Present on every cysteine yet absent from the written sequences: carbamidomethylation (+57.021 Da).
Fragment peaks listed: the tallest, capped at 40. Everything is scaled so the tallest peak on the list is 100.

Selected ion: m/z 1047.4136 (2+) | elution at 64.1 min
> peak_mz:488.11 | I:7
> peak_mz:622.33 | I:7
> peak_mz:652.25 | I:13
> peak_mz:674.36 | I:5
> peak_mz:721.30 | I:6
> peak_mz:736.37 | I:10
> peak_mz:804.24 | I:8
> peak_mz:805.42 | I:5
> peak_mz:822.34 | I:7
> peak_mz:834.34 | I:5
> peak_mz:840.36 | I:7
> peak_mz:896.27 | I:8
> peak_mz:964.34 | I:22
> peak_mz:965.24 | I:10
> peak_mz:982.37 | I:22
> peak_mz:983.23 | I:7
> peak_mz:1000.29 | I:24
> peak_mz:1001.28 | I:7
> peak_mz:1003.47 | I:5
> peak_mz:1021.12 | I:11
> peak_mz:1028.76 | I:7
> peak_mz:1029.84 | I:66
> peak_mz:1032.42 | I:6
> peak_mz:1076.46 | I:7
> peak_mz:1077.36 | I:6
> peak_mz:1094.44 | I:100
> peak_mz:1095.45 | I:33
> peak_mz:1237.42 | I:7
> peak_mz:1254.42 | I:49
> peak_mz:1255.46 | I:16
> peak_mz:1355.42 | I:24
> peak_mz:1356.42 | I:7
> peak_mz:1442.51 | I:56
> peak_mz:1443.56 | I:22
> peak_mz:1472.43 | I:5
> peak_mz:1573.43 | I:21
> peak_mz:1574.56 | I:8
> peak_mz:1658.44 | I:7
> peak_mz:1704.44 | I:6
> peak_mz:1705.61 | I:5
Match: GGFQMMSTCPTCNGEGTMK - 0.99
PTMs: only the fixed ones | Chemical formula: C82H132N24O30S5 | Precursor error: -0.9 ppm | Cleavages seen: 10 of 18 | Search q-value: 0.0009 | From protein: DnaJ homolog 1, mitochondrial (MDJ1, P35191) | Protein positions: 261-279 | Organism: Saccharomyces cerevisiae | Neutral mass: 2092.813 Da | Order not shown by the fragments: G1-Q4, P10-T11, G14-E15, G16-K19
Assigned peaks: 622.33 y6, 736.37 y7, 896.27 y8, 1094.44 y10, 1254.42 y11, 1355.42 y12, 1442.51 y13, 1573.43 y14, 1704.44 y15, 652.25 b6, 840.36 b8, 1000.29 b9, 1472.43 b13, 1658.44 b15, 1076.46 y10-18, 1237.42 y11-17, 721.30 b7-18, 822.34 b8-18, 982.37 b9-18, 1001.28 b9 iso1, 1095.45 y10 iso1, 1255.46 y11 iso1, 1356.42 y12 iso1, 1443.56 y13 iso1, 1574.56 y14 iso1, 1705.61 y15 iso1

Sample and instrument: Sample: Saccharomyces cerevisiae. The study looks for older proteins that are asymmetrically kept by budding yeast mother cells during division. Cells were synchronized in G1 with alpha-factor mating pheromone, then grown through one cycle while newly made proteins were labelled with a stable isotope amino acid. Mother and daughter cells were then separated and analysed in three datasets, each split into fractions. Sample conditions: material: daughter cells; treatment: alpha-factor synchronization; time: one cell cycle after G1 release; fraction: fraction 12. Peptides were generated by digestion with trypsin. The measurements were made on LTQ Orbitrap. Expect fragment mass errors of up to 0.5 m/z.